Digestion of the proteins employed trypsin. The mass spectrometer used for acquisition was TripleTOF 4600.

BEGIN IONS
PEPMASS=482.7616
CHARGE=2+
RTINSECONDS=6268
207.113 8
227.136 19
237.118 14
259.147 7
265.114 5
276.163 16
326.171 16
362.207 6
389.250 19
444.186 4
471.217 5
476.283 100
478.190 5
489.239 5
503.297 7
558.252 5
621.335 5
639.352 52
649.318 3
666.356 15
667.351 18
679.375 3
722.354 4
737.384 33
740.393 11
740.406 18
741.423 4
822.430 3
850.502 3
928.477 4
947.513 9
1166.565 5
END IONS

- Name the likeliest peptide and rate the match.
  [Gln->pyro-Glu]-QITYSLTR
Probability: 0.99

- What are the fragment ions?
  207.113 is b2-H2O+ | 276.163 is y2+ | 326.171 is b3+ | 389.250 is y3+ | 476.283 is y4+ | 489.239 is b4+ | 558.252 is b5-H2O+ | 621.335 is y5-H2O+ | 639.352 is y5+ | 740.393 is y6+

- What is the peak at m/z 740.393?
  The ion observed at m/z 740.393 is y6+. It represents the last 6 residues (TYSLTR), charge 1+.